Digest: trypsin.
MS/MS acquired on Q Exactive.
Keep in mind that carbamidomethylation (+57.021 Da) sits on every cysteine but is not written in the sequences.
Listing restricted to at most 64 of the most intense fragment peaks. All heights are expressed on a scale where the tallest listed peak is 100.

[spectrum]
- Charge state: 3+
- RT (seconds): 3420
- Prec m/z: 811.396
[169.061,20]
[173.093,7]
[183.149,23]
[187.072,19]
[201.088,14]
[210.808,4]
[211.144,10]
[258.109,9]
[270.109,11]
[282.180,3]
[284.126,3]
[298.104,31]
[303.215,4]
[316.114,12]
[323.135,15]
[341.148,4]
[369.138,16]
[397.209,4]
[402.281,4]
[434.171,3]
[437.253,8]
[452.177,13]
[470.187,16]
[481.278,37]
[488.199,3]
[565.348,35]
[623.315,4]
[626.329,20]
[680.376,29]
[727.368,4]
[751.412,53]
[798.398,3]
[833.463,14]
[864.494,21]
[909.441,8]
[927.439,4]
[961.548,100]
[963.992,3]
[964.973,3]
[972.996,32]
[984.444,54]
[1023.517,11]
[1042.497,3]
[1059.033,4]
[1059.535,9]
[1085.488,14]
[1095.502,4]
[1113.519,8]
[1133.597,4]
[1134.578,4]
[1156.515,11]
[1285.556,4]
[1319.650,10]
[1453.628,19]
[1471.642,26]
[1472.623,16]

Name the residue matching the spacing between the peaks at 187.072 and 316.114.
The residue mass of glutamate (E) is 129.043, which matches the gap of 129.042.

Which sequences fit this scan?
EGEATPTRVGDGEGDPLADYVRK
Chance of being right: 99%
Other candidates: nothing close

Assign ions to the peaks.
b2-H2O = 169.061; int(AT) = 173.093; int(PL-CO) = 183.149; b2 = 187.072; int(EA) = 201.088; int(PL) = 211.144; int(GEA) = 258.109; int(GDP) = 270.109; int(PLA) = 282.180; b3-H2O = 298.104; y2 = 303.215; b3 = 316.114; b4-H2O = 369.138; int(DPLA) = 397.209; y3 = 402.281; b5-H2O = 470.187; y8++ = 481.278; b5 = 488.199; y4 = 565.348; y11-NH3++ = 623.315; int(PTRVGD) = 626.329; y5 = 680.376; y6 = 751.412; y7 = 864.494; y8 = 961.548; y18-H2O++ = 963.992; y18++ = 972.996; y19++ = 1023.517; y20++ = 1059.033; y9-NH3 = 1059.535; b11-H2O = 1095.502; b11 = 1113.519; y10 = 1133.597; y12 = 1319.650; b15-H2O = 1453.628; b15 = 1471.642

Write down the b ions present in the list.
b2, b3, b5, b11 and b15.

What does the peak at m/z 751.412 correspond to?
m/z 751.412 is due to y6, that is, the last 6 residues (ADYVRK), charge 1+.

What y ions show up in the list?
y2, y3, y4, y5, y6, y7, y8, y10, y12, y18, y19 and y20.

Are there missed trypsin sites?
The missed-cleavage count is 2, with no cut after R8 and R22.